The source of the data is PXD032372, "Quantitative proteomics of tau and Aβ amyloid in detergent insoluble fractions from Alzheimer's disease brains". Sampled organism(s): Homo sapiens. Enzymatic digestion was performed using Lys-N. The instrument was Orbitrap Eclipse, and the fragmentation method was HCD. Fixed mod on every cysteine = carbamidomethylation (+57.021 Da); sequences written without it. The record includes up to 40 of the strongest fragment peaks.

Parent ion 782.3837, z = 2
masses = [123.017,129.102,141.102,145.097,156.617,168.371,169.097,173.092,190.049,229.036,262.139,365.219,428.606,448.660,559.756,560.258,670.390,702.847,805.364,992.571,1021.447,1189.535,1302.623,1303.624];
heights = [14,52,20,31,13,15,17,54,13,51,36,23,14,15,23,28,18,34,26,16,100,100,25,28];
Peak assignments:
| m/z | ion |
|---|---|
| 1021.447 | b(9) |
| 1189.535 | b(11) |
| 173.092 | internal TA |
| 262.139 | y(3) |
| 145.097 | internal TA-CO |
| 560.258 | b(10)++ M+1 |
| 1303.624 | b(12) M+1 |
| 1302.623 | b(12) |
| 559.756 | b(10)++ |
| 141.102 | internal PA-CO |
| 169.097 | internal PA |
Ranked matches:
- KMSESLETDPAITAA	90%
Calculated monoisotopic mass: 1562.7498 Da; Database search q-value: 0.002; Protein match: Ras-related protein Rab-3C (RAB3C, Q96E17); Location: 194-208; Organism: Homo sapiens; Stretches of unproven order: K1-D9, T13-A15